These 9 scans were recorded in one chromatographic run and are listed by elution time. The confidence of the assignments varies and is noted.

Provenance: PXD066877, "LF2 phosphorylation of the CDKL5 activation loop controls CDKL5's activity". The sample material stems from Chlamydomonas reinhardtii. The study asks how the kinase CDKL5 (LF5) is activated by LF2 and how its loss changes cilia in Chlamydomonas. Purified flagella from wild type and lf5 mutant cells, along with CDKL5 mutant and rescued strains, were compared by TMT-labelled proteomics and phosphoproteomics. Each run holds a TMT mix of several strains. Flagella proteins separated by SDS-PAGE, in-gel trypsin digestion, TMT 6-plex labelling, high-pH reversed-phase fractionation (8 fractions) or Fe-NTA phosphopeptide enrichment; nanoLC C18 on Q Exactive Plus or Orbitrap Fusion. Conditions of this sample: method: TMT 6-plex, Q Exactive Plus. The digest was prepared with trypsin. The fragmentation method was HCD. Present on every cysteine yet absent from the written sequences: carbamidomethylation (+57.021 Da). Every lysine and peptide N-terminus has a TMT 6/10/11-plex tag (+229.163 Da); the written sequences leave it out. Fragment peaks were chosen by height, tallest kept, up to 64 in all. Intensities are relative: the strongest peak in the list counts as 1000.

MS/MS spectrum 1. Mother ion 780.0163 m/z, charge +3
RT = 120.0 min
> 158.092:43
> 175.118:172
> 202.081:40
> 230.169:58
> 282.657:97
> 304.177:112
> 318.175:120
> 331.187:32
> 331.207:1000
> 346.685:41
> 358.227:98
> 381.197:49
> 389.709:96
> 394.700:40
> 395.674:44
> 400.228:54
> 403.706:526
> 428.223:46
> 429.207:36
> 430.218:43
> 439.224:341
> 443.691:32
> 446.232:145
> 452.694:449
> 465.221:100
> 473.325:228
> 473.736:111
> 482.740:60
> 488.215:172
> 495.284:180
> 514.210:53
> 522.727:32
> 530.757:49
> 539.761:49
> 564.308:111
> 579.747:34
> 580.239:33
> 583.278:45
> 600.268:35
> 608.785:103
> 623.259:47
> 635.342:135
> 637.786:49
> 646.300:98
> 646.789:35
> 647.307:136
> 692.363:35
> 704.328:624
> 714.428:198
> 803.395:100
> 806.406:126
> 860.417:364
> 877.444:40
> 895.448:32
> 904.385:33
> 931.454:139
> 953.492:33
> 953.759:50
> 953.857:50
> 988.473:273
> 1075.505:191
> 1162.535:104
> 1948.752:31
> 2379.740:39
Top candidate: QHS[+79.9663]AGNASNSSGAGVGGGSN[+0.9840]GVR (90%)
Mass error: -1.2 ppm
Source protein: Uncharacterized protein (CHLRE_03g199871v5, A0A2K3DZJ7)
Location: 1162-1184
What each peak is:
> 158.092:43 y1-NH3
> 175.118:172 y1
> 202.081:40 int SN
> 230.169:58 whole tag
> 282.657:97 b3-H3PO4^2+
> 304.177:112 ?
> 318.175:120 b4-H3PO4^2+
> 331.187:32 ?
> 331.207:1000 y3
> 346.685:41 b5-H3PO4^2+
> 358.227:98 b1
> 381.197:49 ?
> 389.709:96 ?
> 394.700:40 ?
> 395.674:44 b5^2+
> 400.228:54 ?
> 403.706:526 b6-H3PO4^2+
> 428.223:46 y4-H2O
> 429.207:36 y4-NH3
> 430.218:43 ?
> 439.224:341 b7-H3PO4^2+
> 443.691:32 b6-H2O^2+
> 446.232:145 y4
> 452.694:449 b6^2+
> 465.221:100 ?
> 473.325:228 ?
> 473.736:111 ?
> 482.740:60 b8-H3PO4^2+
> 488.215:172 b7^2+
> 495.284:180 b2
> 514.210:53 ?
> 522.727:32 b8-H2O^2+
> 530.757:49 ?
> 539.761:49 b9-H3PO4^2+
> 564.308:111 b3-H3PO4
> 579.747:34 b9-H2O^2+
> 580.239:33 b9-NH3^2+
> 583.278:45 b10-H3PO4^2+
> 600.268:35 ?
> 608.785:103 ?
> 623.259:47 b10-H2O^2+
> 635.342:135 b4-H3PO4
> 637.786:49 ?
> 646.300:98 ?
> 646.789:35 ?
> 647.307:136 y7
> 692.363:35 b5-H3PO4
> 704.328:624 y8
> 714.428:198 ?
> 803.395:100 y9
> 806.406:126 b6-H3PO4
> 860.417:364 y10
> 877.444:40 b7-H3PO4
> 895.448:32 ?
> 904.385:33 b6
> 931.454:139 y11
> 953.492:33 ?
> 953.759:50 ?
> 953.857:50 ?
> 988.473:273 y12
> 1075.505:191 y13
> 1162.535:104 y14
> 1948.752:31 ?
> 2379.740:39 ?

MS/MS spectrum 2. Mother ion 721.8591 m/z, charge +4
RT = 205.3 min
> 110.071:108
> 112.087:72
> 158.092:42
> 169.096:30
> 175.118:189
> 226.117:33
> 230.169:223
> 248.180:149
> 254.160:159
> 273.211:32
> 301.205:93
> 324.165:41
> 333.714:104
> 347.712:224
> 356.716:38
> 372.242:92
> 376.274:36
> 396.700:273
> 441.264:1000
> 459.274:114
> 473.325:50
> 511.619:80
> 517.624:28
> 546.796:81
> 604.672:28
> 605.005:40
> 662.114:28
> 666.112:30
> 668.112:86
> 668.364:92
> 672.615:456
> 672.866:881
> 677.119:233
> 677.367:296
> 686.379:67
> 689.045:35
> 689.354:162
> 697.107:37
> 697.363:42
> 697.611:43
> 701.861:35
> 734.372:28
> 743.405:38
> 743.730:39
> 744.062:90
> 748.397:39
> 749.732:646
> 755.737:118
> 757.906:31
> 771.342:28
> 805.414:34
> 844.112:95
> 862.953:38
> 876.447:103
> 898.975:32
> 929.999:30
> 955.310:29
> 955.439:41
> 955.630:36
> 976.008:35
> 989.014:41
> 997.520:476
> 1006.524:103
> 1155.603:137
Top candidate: AAS[+79.9663]PRPTASAAPSRPLS[+79.9663]AATTAASQR picked at isotope +1 (80%); AAS[+79.9663]PRPTASAAPS[+79.9663]RPLSAATTAASQR picked at isotope +1 (10%)
Source protein: Uncharacterized protein (CHLRE_12g483800v5, A0A2K3D1M4)
Location: 1300-1325
What each peak is (best match):
> 110.071:108 ?
> 112.087:72 immonium R-NH3
> 158.092:42 y1-NH3
> 169.096:30 ?
> 175.118:189 y1
> 226.117:33 ?
> 230.169:223 whole tag
> 248.180:149 ?
> 254.160:159 ?
> 273.211:32 a1
> 301.205:93 b1
> 324.165:41 ?
> 333.714:104 ?
> 347.712:224 b5-H3PO4^2+
> 356.716:38 ?
> 372.242:92 b2
> 376.274:36 ?
> 396.700:273 b5^2+
> 441.264:1000 b3-H3PO4
> 459.274:114 ?
> 473.325:50 ?
> 511.619:80 ?
> 517.624:28 ?
> 546.796:81 ?
> 604.672:28 ?
> 605.005:40 ?
> 662.114:28 ?
> 666.112:30 ?
> 668.112:86 ?
> 668.364:92 ?
> 672.615:456 ?
> 672.866:881 ?
> 677.119:233 ?
> 677.367:296 ?
> 686.379:67 ?
> 689.045:35 ?
> 689.354:162 ?
> 697.107:37 precursor-H3PO4^4+
> 697.363:42 precursor-H3PO4^4+ 13C
> 697.611:43 precursor-H3PO4^4+ 13C2
> 701.861:35 ?
> 734.372:28 y7
> 743.405:38 ?
> 743.730:39 ?
> 744.062:90 ?
> 748.397:39 y15-H3PO4^2+
> 749.732:646 ?
> 755.737:118 ?
> 757.906:31 ?
> 771.342:28 ?
> 805.414:34 y8
> 844.112:95 ?
> 862.953:38 y18-H3PO4^2+
> 876.447:103 y9
> 898.975:32 ?
> 929.999:30 ?
> 955.310:29 ?
> 955.439:41 ?
> 955.630:36 ?
> 976.008:35 ?
> 989.014:41 ?
> 997.520:476 y21-H3PO4^2+
> 1006.524:103 ?
> 1155.603:137 y12-H3PO4

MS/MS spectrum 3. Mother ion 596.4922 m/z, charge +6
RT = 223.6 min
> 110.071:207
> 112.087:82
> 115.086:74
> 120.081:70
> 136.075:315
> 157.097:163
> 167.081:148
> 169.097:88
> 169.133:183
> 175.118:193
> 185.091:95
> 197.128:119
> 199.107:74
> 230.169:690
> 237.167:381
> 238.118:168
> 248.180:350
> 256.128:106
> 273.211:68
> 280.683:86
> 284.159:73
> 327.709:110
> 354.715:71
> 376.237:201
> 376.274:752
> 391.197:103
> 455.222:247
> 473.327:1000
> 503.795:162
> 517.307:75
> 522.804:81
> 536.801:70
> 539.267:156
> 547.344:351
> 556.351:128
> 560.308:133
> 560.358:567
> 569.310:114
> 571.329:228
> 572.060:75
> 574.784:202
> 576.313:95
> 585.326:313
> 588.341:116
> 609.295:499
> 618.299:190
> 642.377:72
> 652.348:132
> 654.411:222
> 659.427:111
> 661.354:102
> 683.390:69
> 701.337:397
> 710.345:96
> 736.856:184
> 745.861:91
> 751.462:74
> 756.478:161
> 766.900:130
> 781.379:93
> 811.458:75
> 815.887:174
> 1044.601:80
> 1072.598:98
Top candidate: ERS[+79.9663]VQPAASPSAASPPAGAKPTGYPVSPK picked at isotope +1 (90%)
Source protein: Uncharacterized protein (CHLRE_09g387912v5, A0A2K3DDV8)
Location: 477-505
What each peak is:
> 110.071:207 ?
> 112.087:82 immonium R-NH3
> 115.086:74 ?
> 120.081:70 ?
> 136.075:315 immonium Y
> 157.097:163 int SP-CO
> 167.081:148 int SP-H2O
> 169.097:88 int PA
> 169.133:183 int PV-CO
> 175.118:193 ?
> 185.091:95 int SP
> 197.128:119 int PV
> 199.107:74 int PT
> 230.169:690 whole tag
> 237.167:381 y2^2+
> 238.118:168 int ASP-H2O
> 248.180:350 ?
> 256.128:106 int ASP
> 273.211:68 ?
> 280.683:86 y3^2+
> 284.159:73 int PVS
> 327.709:110 ?
> 354.715:71 ?
> 376.237:201 ?
> 376.274:752 y1
> 391.197:103 b4^2+
> 455.222:247 b5^2+
> 473.327:1000 y2
> 503.795:162 ?
> 517.307:75 ?
> 522.804:81 ?
> 536.801:70 ?
> 539.267:156 b7^2+
> 547.344:351 ?
> 556.351:128 ?
> 560.308:133 ?
> 560.358:567 y3
> 569.310:114 b9-H3PO4^2+
> 571.329:228 ?
> 572.060:75 ?
> 574.784:202 b8^2+
> 576.313:95 ?
> 585.326:313 ?
> 588.341:116 ?
> 609.295:499 b9-H2O^2+
> 618.299:190 b9^2+
> 642.377:72 y15^3+
> 652.348:132 ?
> 654.411:222 int PAGAK
> 659.427:111 y4
> 661.354:102 b11-H3PO4^2+
> 683.390:69 ?
> 701.337:397 b11-H2O^2+
> 710.345:96 b11^2+
> 736.856:184 b12-H2O^2+
> 745.861:91 b12^2+
> 751.462:74 int PPAGAK
> 756.478:161 y5
> 766.900:130 ?
> 781.379:93 b4
> 811.458:75 b5-H3PO4
> 815.887:174 b14-H2O^2+
> 1044.601:80 ?
> 1072.598:98 ?

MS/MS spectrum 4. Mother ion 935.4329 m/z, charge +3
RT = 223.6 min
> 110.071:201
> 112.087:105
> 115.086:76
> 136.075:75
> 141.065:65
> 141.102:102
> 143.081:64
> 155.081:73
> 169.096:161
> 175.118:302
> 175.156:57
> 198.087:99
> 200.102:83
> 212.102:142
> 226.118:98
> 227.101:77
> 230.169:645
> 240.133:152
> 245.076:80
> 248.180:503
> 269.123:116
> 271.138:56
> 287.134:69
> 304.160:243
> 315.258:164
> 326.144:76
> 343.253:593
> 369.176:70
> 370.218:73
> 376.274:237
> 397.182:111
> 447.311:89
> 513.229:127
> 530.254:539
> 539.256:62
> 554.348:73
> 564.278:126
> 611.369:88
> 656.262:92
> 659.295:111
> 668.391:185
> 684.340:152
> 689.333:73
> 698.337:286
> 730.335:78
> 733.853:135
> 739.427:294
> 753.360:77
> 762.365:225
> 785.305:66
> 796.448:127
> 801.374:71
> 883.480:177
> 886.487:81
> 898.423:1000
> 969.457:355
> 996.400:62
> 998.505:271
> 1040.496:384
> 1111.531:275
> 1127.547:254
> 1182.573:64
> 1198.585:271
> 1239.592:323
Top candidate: LPGGGGAGSDEAGT[+79.9663]GAGAAAAPAAEPEER picked at isotope +1 (99%)
Source protein: Lebercilin domain-containing protein (CHLRE_14g612750v5, A0A2K3CXC7)
Location: 283-311
What each peak is:
> 110.071:201 ?
> 112.087:105 immonium R-NH3
> 115.086:76 int AA-CO
> 136.075:75 ?
> 141.065:65 ?
> 141.102:102 int AP-CO
> 143.081:64 int AA
> 155.081:73 int PG
> 169.096:161 int AP
> 175.118:302 y1
> 175.156:57 ?
> 198.087:99 ?
> 200.102:83 int AGA
> 212.102:142 int PGG
> 226.118:98 ?
> 227.101:77 int EP
> 230.169:645 whole tag
> 240.133:152 int AAP
> 245.076:80 int DE
> 248.180:503 ?
> 269.123:116 int PGGG
> 271.138:56 int AGAA
> 287.134:69 y2-NH3
> 304.160:243 y2
> 315.258:164 a1
> 326.144:76 int PGGGG
> 343.253:593 b1
> 369.176:70 int PAAE
> 370.218:73 ?
> 376.274:237 ?
> 397.182:111 int PGGGGA
> 447.311:89 ?
> 513.229:127 y4-NH3
> 530.254:539 y4
> 539.256:62 ?
> 554.348:73 b4
> 564.278:126 ?
> 611.369:88 b5
> 656.262:92 ?
> 659.295:111 y5
> 668.391:185 b6
> 684.340:152 ?
> 689.333:73 ?
> 698.337:286 ?
> 730.335:78 y6
> 733.853:135 ?
> 739.427:294 b7
> 753.360:77 ?
> 762.365:225 ?
> 785.305:66 ?
> 796.448:127 b8
> 801.374:71 y7
> 883.480:177 b9
> 886.487:81 ?
> 898.423:1000 y8
> 969.457:355 y9
> 996.400:62 ?
> 998.505:271 b10
> 1040.496:384 y10
> 1111.531:275 y11
> 1127.547:254 b11
> 1182.573:64 y12
> 1198.585:271 b12
> 1239.592:323 y13

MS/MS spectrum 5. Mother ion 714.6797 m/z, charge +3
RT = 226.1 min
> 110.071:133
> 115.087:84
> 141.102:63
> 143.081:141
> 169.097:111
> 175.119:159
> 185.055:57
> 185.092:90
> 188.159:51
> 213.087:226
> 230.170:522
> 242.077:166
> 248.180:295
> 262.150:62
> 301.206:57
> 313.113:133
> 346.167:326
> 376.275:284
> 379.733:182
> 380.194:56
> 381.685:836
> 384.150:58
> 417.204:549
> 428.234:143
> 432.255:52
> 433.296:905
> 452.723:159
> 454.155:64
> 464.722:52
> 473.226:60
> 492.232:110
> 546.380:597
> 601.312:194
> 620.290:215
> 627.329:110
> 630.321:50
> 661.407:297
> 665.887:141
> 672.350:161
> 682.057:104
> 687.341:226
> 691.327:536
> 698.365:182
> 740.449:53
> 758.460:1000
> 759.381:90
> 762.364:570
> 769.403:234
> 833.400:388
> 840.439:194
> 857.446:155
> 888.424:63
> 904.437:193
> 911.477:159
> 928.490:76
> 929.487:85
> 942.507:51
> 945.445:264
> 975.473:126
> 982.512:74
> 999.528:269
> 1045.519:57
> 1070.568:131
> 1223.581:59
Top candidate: AGQDASEGVAAGLGS[+79.9663]EAVSR picked at isotope +1 (90%)
Source protein: Uncharacterized protein (CHLRE_01g019900v5, A0A2K3E5Z8)
Location: 219-238
What each peak is:
> 110.071:133 ?
> 115.087:84 ?
> 141.102:63 ?
> 143.081:141 ?
> 169.097:111 ?
> 175.119:159 y1
> 185.055:57 ?
> 185.092:90 ?
> 188.159:51 ?
> 213.087:226 ?
> 230.170:522 whole tag
> 242.077:166 ?
> 248.180:295 ?
> 262.150:62 y2
> 301.206:57 b1
> 313.113:133 ?
> 346.167:326 ?
> 376.275:284 ?
> 379.733:182 ?
> 380.194:56 ?
> 381.685:836 ?
> 384.150:58 ?
> 417.204:549 ?
> 428.234:143 ?
> 432.255:52 y4
> 433.296:905 ?
> 452.723:159 ?
> 454.155:64 ?
> 464.722:52 ?
> 473.226:60 ?
> 492.232:110 ?
> 546.380:597 ?
> 601.312:194 b4
> 620.290:215 ?
> 627.329:110 ?
> 630.321:50 y6-H3PO4
> 661.407:297 ?
> 665.887:141 ?
> 672.350:161 b5
> 682.057:104 ?
> 687.341:226 y7-H3PO4
> 691.327:536 ?
> 698.365:182 ?
> 740.449:53 ?
> 758.460:1000 ?
> 759.381:90 b6
> 762.364:570 ?
> 769.403:234 ?
> 833.400:388 ?
> 840.439:194 ?
> 857.446:155 y9-H3PO4
> 888.424:63 b7
> 904.437:193 ?
> 911.477:159 ?
> 928.490:76 y10-H3PO4
> 929.487:85 y10-H3PO4 13C
> 942.507:51 ?
> 945.445:264 b8
> 975.473:126 ?
> 982.512:74 ?
> 999.528:269 y11-H3PO4
> 1045.519:57 ?
> 1070.568:131 ?
> 1223.581:59 ?

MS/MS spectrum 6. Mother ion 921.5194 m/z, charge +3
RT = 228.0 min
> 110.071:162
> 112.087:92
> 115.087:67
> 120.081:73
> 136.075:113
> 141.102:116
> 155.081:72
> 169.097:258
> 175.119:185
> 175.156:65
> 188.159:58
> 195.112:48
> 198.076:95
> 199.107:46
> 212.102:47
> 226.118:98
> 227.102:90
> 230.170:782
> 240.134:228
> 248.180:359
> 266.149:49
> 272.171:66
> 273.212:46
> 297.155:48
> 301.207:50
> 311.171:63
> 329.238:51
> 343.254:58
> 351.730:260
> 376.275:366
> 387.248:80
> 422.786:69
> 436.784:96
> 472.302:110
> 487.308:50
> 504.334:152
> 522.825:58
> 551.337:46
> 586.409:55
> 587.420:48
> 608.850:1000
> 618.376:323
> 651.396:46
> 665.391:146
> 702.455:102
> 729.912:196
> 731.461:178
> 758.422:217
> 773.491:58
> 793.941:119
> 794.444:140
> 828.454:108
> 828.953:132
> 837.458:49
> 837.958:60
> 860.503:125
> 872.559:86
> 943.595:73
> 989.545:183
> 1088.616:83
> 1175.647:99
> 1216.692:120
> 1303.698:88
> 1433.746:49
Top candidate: KDAVATGDIEGASVEELNQK picked at isotope +1 (90%)
Source protein: Dynein regulatory complex subunit 4 (DRC4, Q7XJ96)
Location: 14-33
What each peak is:
> 110.071:162 ?
> 112.087:92 ?
> 115.087:67 ?
> 120.081:73 ?
> 136.075:113 ?
> 141.102:116 ?
> 155.081:72 ?
> 169.097:258 ?
> 175.119:185 ?
> 175.156:65 ?
> 188.159:58 ?
> 195.112:48 ?
> 198.076:95 ?
> 199.107:46 ?
> 212.102:47 ?
> 226.118:98 ?
> 227.102:90 ?
> 230.170:782 whole tag
> 240.134:228 ?
> 248.180:359 ?
> 266.149:49 ?
> 272.171:66 ?
> 273.212:46 ?
> 297.155:48 ?
> 301.207:50 ?
> 311.171:63 ?
> 329.238:51 ?
> 343.254:58 ?
> 351.730:260 b2^2+
> 376.275:366 y1
> 387.248:80 b3^2+
> 422.786:69 ?
> 436.784:96 b4^2+
> 472.302:110 b5^2+
> 487.308:50 y2-NH3
> 504.334:152 y2
> 522.825:58 b6^2+
> 551.337:46 b7^2+
> 586.409:55 ?
> 587.420:48 ?
> 608.850:1000 b8^2+
> 618.376:323 y3
> 651.396:46 ?
> 665.391:146 b9^2+
> 702.455:102 b2
> 729.912:196 b10^2+
> 731.461:178 y4
> 758.422:217 b11^2+
> 773.491:58 b3
> 793.941:119 b12^2+
> 794.444:140 b12^2+ 13C
> 828.454:108 b13-H2O^2+
> 828.953:132 b13-H2O^2+ 13C
> 837.458:49 b13^2+
> 837.958:60 b13^2+ 13C
> 860.503:125 y5
> 872.559:86 b4
> 943.595:73 b5
> 989.545:183 y6
> 1088.616:83 y7
> 1175.647:99 y8
> 1216.692:120 b8
> 1303.698:88 y10
> 1433.746:49 ?

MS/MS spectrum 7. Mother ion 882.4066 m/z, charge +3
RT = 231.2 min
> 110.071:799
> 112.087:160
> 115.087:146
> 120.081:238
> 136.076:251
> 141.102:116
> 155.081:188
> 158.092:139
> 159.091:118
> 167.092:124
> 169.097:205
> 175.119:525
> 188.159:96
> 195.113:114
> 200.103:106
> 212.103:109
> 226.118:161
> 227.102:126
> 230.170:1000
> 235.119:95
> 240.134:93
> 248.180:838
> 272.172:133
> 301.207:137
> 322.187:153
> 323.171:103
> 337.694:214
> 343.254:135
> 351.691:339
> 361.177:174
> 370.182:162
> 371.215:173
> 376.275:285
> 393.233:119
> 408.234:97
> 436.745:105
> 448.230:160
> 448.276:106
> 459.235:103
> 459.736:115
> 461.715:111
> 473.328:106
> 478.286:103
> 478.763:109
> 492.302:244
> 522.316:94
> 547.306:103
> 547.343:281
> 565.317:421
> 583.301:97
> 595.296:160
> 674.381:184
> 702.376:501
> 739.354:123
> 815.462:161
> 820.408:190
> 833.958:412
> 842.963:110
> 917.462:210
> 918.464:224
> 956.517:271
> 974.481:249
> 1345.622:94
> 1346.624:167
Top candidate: FTSHLGTNN[+0.9840]GGEQGPPQFGS[+79.9663]FR (70%); FTSHLGTN[+0.9840]NGGEQGPPQFGS[+79.9663]FR (10%); FTSHLGTNNGGEQGPPQFGS[+79.9663]FR picked at isotope +1 (5%)
Source protein: PAS domain-containing protein (CHLRE_17g698903v5, A0A2K3CNT5)
Location: 3381-3402
What each peak is (best match):
> 110.071:799 immonium H
> 112.087:160 immonium R-NH3
> 115.087:146 ?
> 120.081:238 immonium F
> 136.076:251 ?
> 141.102:116 ?
> 155.081:188 ?
> 158.092:139 y1-NH3
> 159.091:118 ?
> 167.092:124 ?
> 169.097:205 ?
> 175.119:525 y1
> 188.159:96 ?
> 195.113:114 ?
> 200.103:106 ?
> 212.103:109 ?
> 226.118:161 ?
> 227.102:126 ?
> 230.170:1000 whole tag
> 235.119:95 ?
> 240.134:93 ?
> 248.180:838 ?
> 272.172:133 ?
> 301.207:137 ?
> 322.187:153 y2
> 323.171:103 int PPQ
> 337.694:214 ?
> 343.254:135 ?
> 351.691:339 b4^2+
> 361.177:174 ?
> 370.182:162 ?
> 371.215:173 ?
> 376.275:285 ?
> 393.233:119 ?
> 408.234:97 b5^2+
> 436.745:105 b6^2+
> 448.230:160 y4-H3PO4
> 448.276:106 ?
> 459.235:103 y8-H3PO4^2+
> 459.736:115 y8-H3PO4^2+ 13C
> 461.715:111 ?
> 473.328:106 ?
> 478.286:103 b2
> 478.763:109 ?
> 492.302:244 ?
> 522.316:94 ?
> 547.306:103 b3-H2O
> 547.343:281 ?
> 565.317:421 b3
> 583.301:97 ?
> 595.296:160 y5-H3PO4
> 674.381:184 a4
> 702.376:501 b4
> 739.354:123 ?
> 815.462:161 b5
> 820.408:190 y7-H3PO4
> 833.958:412 ?
> 842.963:110 ?
> 917.462:210 y8-H3PO4
> 918.464:224 y8-H3PO4 13C
> 956.517:271 ?
> 974.481:249 y9-H3PO4
> 1345.622:94 y13-H3PO4
> 1346.624:167 ?

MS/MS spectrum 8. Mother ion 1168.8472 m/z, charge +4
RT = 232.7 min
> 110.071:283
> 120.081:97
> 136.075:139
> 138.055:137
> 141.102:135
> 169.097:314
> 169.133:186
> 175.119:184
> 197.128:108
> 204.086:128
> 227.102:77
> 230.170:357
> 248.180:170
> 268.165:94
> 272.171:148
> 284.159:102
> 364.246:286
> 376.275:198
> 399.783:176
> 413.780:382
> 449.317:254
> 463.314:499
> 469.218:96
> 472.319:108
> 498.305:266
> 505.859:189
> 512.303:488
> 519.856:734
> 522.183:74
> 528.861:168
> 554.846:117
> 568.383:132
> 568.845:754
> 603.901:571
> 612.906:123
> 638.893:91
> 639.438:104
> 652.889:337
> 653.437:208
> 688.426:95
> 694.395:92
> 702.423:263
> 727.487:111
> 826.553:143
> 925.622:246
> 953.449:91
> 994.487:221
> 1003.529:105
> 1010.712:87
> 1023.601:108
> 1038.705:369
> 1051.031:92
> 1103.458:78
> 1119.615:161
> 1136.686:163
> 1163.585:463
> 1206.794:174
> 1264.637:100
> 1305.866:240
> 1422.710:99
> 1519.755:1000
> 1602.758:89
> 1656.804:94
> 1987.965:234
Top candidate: AKS[+79.9663]VVLPAVPVSM[+15.9949]NYTNEDIPFSHPSATPLTSCYGLPR picked at isotope +2 (80%)
What each peak is:
> 110.071:283 immonium H
> 120.081:97 immonium F
> 136.075:139 immonium Y
> 138.055:137 ?
> 141.102:135 int PA-CO
> 169.097:314 int PA
> 169.133:186 int VP-CO
> 175.119:184 y1
> 197.128:108 int VP
> 204.086:128 ?
> 227.102:77 ?
> 230.170:357 whole tag
> 248.180:170 ?
> 268.165:94 int PAV
> 272.171:148 y2
> 284.159:102 int PVS
> 364.246:286 b3-H3PO4^2+
> 376.275:198 ?
> 399.783:176 ?
> 413.780:382 b4-H3PO4^2+
> 449.317:254 ?
> 463.314:499 b5-H3PO4^2+
> 469.218:96 int PFSH
> 472.319:108 ?
> 498.305:266 ?
> 505.859:189 ?
> 512.303:488 b5^2+
> 519.856:734 b6-H3PO4^2+
> 522.183:74 ?
> 528.861:168 ?
> 554.846:117 ?
> 568.383:132 b7-H3PO4^2+
> 568.845:754 b6^2+
> 603.901:571 b8-H3PO4^2+
> 612.906:123 ?
> 638.893:91 ?
> 639.438:104 ?
> 652.889:337 b8^2+
> 653.437:208 b9-H3PO4^2+
> 688.426:95 ?
> 694.395:92 ?
> 702.423:263 b9^2+
> 727.487:111 b3-H3PO4
> 826.553:143 b4-H3PO4
> 925.622:246 b5-H3PO4
> 953.449:91 y8
> 994.487:221 y18^2+
> 1003.529:105 ?
> 1010.712:87 ?
> 1023.601:108 b5
> 1038.705:369 b6-H3PO4
> 1051.031:92 y19^2+
> 1103.458:78 ?
> 1119.615:161 ?
> 1136.686:163 b6
> 1163.585:463 y10
> 1206.794:174 b8-H3PO4
> 1264.637:100 y11
> 1305.866:240 b9-H3PO4
> 1422.710:99 y13
> 1519.755:1000 y14
> 1602.758:89 ?
> 1656.804:94 y15
> 1987.965:234 y18

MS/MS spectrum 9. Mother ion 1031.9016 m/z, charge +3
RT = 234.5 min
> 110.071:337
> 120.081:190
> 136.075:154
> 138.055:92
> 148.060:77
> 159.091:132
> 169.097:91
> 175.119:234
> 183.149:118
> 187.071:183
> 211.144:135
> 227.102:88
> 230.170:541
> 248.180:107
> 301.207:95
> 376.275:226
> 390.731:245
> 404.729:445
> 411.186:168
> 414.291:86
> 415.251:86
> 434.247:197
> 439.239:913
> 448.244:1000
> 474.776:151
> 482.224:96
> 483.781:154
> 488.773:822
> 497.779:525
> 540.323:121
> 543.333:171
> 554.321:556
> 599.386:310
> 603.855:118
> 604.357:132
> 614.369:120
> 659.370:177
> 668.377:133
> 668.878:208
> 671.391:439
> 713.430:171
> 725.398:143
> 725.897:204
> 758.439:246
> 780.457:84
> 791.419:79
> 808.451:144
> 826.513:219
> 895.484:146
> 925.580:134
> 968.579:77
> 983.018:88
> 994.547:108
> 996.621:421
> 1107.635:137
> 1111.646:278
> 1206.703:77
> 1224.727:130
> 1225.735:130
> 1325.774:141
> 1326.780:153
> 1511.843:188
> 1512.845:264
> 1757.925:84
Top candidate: AIEAGHSVLVENMGETIDAVLNPIITR picked at isotope +2 (95%)
What each peak is:
> 110.071:337 immonium H
> 120.081:190 ?
> 136.075:154 ?
> 138.055:92 ?
> 148.060:77 ?
> 159.091:132 ?
> 169.097:91 ?
> 175.119:234 y1
> 183.149:118 int PI-CO
> 187.071:183 int GE
> 211.144:135 int PI
> 227.102:88 ?
> 230.170:541 whole tag
> 248.180:107 ?
> 301.207:95 b1
> 376.275:226 ?
> 390.731:245 ?
> 404.729:445 b6^2+
> 411.186:168 ?
> 414.291:86 b2
> 415.251:86 ?
> 434.247:197 ?
> 439.239:913 b7-H2O^2+
> 448.244:1000 b7^2+
> 474.776:151 ?
> 482.224:96 ?
> 483.781:154 ?
> 488.773:822 b8-H2O^2+
> 497.779:525 b8^2+
> 540.323:121 ?
> 543.333:171 b3
> 554.321:556 b9^2+
> 599.386:310 y5
> 603.855:118 b10^2+
> 604.357:132 y11-NH3^2+
> 614.369:120 b4
> 659.370:177 b11-H2O^2+
> 668.377:133 b11^2+
> 668.878:208 b11^2+ 13C
> 671.391:439 b5
> 713.430:171 y6
> 725.398:143 b12^2+
> 725.897:204 b12^2+ 13C
> 758.439:246 ?
> 780.457:84 a6
> 791.419:79 ?
> 808.451:144 b6
> 826.513:219 y7
> 895.484:146 b7
> 925.580:134 y8
> 968.579:77 ?
> 983.018:88 ?
> 994.547:108 b8
> 996.621:421 y9
> 1107.635:137 b9
> 1111.646:278 y10
> 1206.703:77 b10
> 1224.727:130 y11
> 1225.735:130 y11 13C
> 1325.774:141 y12
> 1326.780:153 y12 13C
> 1511.843:188 y14
> 1512.845:264 y14 13C
> 1757.925:84 ?